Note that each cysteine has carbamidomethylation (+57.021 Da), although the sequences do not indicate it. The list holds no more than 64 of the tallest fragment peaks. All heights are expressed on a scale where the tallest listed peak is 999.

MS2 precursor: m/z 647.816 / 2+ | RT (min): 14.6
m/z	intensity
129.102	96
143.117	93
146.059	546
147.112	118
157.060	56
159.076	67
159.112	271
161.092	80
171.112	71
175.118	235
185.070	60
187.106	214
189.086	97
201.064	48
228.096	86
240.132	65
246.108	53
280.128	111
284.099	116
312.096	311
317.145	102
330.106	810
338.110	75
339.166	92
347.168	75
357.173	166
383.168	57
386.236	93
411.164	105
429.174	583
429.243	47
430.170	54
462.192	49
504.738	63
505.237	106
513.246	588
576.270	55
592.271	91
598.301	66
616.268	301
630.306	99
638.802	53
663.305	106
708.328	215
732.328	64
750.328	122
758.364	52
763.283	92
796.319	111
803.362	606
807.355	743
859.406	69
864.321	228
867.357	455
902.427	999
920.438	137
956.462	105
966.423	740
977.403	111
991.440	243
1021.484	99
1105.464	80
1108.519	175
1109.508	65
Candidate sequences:
1) SVSTIGSSAENSR (very strong)
Formula: C50H87N17O23 | Intensity explained: 30% | Protein match: ubiquitinyl hydrolase 1 (otub-4, O44438)
Ion assignments:
  175.12 y1
  505.24 y4
  576.27 y5
  663.31 y6
  750.33 y7
  807.36 y8
  920.44 y9
  1021.48 y10
  1108.52 y11
  187.11 b2
  732.33 y7-H2O
  902.43 y9-H2O
  357.17 b4-H2O
  159.11 a2
  638.80 prec-H2O^2
  228.10 SSA-H2O internal
  246.11 SSA internal

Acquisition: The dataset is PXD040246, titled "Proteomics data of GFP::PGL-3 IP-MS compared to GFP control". Derived from Caenorhabditis elegans. Recorded for this sample: material: embryos; treatment: heat stress (26 °C); extract: GFP-Trap immunoprecipitation. Peptides were generated by digestion with trypsin. Tandem mass spectra were obtained on Orbitrap Exploris 480 by means of HCD fragmentation.